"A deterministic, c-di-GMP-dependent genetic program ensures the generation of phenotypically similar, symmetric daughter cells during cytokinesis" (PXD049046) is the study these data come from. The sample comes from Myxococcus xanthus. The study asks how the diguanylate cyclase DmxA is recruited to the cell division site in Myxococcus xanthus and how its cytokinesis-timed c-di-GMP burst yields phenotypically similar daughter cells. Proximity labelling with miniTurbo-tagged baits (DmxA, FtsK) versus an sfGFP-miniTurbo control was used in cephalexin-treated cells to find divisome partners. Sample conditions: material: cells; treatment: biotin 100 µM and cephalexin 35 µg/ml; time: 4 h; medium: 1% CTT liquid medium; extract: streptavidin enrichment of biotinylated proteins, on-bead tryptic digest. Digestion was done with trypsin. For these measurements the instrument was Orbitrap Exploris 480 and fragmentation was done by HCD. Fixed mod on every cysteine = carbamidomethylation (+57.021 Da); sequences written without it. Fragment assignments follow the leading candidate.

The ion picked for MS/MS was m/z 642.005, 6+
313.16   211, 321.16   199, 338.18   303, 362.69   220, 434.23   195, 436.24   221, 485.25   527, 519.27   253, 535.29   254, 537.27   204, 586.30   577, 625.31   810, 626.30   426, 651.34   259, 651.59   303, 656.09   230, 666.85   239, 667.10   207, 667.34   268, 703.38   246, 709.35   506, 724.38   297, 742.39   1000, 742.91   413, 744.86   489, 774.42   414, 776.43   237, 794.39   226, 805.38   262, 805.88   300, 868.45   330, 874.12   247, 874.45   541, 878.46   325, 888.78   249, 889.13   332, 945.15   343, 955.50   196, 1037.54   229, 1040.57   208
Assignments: 313.16 is y5-H2O++, 321.16 is y2-NH3+, 338.18 is y2+, 362.69 is y6-H2O++, 485.25 is y3+, 535.29 is int. PPPAAT, 537.27 is y9++, 586.30 is y4+, 625.31 is y5-H2O+, 626.30 is y5-NH3+, 724.38 is y6-H2O+, 742.39 is y6+, 776.43 is b9+, 888.78 is y24+++
Call: VAAPPPAATPAAPAPAAEKPVEKPGHQVTSPFVGTFYR plus a sodium ion in place of a proton (+21.982 Da), site not determined (40%); else something unlisted (60%)